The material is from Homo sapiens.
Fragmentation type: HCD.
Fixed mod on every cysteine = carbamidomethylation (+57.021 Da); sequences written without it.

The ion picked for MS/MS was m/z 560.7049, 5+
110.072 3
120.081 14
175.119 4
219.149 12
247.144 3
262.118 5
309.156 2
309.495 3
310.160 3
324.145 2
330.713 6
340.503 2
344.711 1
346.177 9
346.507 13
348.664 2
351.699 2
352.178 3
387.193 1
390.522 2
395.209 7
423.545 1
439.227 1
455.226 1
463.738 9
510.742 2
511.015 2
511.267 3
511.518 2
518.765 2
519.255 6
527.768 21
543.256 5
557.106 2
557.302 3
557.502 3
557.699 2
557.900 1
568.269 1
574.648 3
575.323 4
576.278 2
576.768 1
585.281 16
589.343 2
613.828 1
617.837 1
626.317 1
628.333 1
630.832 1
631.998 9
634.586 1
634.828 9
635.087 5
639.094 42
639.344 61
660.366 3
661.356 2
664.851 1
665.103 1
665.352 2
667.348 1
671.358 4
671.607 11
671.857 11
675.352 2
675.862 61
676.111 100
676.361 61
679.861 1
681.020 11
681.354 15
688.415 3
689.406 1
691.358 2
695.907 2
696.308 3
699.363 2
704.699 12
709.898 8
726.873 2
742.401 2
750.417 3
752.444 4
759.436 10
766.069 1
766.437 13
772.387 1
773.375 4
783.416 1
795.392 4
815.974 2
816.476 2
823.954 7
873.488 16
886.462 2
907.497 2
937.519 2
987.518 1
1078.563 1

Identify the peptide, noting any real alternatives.
#1 VFTRALAFGDRIALVDQHGRHTYR - firm

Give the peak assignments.
Imm-H at 110.072, Imm-F at 120.081, y(1) at 175.119, a(2) at 219.149, b(2) at 247.144, y(7) 3+ at 309.495, b(6) 2+ at 344.711, y(8) 3+ at 352.178, y(9) 3+ at 390.522, y(6) 2+ at 395.209, y(10) 3+ at 423.545, y(3) at 439.227, y(7)-NH3 2+ at 455.226, y(7) 2+ at 463.738, y(8)-H2O 2+ at 518.765, y(8)-NH3 2+ at 519.255, y(8) 2+ at 527.768, precursor-H2O 5+ at 557.106, precursor-NH3 5+ at 557.302, precursor-NH3 5+ 13C at 557.502, precursor-NH3 5+ 13C2 at 557.699, precursor-NH3 5+ 13C3 at 557.900, y(14) 3+ at 574.648, y(9)-NH3 2+ at 576.768, y(9) 2+ at 585.281, b(11) 2+ at 617.837, y(16) 3+ at 631.998, y(17) 3+ at 681.020, y(17) 3+ 13C at 681.354, b(6) at 688.415, y(11) 2+ at 691.358, y(18) 3+ at 704.699, b(13) 2+ at 709.898, y(12) 2+ at 726.873, y(19) 3+ at 742.401, y(20) 3+ at 766.069, b(14) 2+ at 766.437, y(6)-NH3 at 772.387, y(13) 2+ at 783.416, b(15) 2+ at 815.974, b(15) 2+ 13C at 816.476, b(16) 2+ at 873.488, b(17) 2+ at 937.519, b(10) at 1078.563